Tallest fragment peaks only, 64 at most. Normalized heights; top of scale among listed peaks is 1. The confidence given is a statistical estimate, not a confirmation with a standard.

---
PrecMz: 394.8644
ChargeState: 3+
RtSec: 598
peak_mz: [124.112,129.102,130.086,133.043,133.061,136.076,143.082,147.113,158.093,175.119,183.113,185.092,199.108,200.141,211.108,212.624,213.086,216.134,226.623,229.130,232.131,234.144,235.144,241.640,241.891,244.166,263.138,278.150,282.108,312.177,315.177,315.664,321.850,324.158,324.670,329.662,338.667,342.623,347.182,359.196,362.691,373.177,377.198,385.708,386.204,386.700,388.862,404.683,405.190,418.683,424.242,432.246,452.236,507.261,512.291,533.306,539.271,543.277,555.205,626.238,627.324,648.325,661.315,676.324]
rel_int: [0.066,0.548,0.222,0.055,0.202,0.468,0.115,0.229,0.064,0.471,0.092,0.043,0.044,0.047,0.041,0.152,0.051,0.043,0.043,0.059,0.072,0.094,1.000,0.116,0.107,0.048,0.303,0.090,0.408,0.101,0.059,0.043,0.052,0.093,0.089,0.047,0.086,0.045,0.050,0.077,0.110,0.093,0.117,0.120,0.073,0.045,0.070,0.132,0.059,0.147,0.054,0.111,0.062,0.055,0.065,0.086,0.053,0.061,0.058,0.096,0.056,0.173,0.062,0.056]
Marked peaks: 147.113 y1 | 234.144 y2 | 507.261 y4 | 315.177 b3 | 158.093 b3²⁺ | 452.236 b4 | 226.623 b4²⁺ | 539.271 b5 | 676.324 b6 | 338.667 b6²⁺ | 418.683 b7²⁺ | 129.102 y1-H2O | 130.086 y1-NH3 | 216.134 y2-H2O | 329.662 b6-H2O²⁺ | 424.242 a4 | 388.862 precursor-H2O³⁺ | 133.043 imm(C(cam))
Candidate: RASHSHC[+57.0215]LSK (confidence 99%)
Precursor error: -0.8 ppm
Observed mass: 1181.571 Da
Residues whose order the peaks leave open: R1-S3

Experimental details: The study's record names Legionella pneumophila subsp. pneumophila and Legionella pneumophila subsp. pneumophila str. Philadelphia 1. The sample: strain: Philadelphia 1 (ATCC 33152); extract: StrepXT affinity purification, SDS-PAGE gel band. For digestion, trypsin was used. Instrument = Orbitrap Exploris 240.